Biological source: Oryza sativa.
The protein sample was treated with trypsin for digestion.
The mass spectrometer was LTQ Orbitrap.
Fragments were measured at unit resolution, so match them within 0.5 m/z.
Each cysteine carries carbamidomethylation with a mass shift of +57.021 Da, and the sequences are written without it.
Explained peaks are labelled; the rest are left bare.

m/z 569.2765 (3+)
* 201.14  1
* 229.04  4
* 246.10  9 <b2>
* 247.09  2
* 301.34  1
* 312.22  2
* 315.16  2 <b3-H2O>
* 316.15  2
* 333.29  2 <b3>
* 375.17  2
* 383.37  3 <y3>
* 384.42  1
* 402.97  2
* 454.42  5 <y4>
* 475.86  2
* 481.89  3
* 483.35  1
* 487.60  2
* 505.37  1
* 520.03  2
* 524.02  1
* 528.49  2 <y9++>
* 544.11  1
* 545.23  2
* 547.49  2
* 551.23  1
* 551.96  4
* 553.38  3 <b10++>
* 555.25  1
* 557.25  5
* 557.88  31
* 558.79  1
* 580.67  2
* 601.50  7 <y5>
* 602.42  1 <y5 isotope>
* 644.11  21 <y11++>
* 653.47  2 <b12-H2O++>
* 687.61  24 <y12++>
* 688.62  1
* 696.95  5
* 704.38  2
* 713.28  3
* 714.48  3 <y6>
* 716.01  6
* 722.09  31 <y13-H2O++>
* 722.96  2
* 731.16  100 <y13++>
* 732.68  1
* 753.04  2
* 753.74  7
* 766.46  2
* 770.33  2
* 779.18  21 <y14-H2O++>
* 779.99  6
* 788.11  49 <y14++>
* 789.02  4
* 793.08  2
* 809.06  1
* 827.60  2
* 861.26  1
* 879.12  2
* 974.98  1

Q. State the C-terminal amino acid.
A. R = arginine.

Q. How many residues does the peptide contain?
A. Peptide length = 15 residues.

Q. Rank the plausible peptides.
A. MNSSCADILLFAAHR, very high, 99%

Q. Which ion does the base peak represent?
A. The ion at m/z 731.16 is y13++, corresponding to the last 13 residues (SSCADILLFAAHR), charge 2+.

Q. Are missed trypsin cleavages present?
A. None were missed.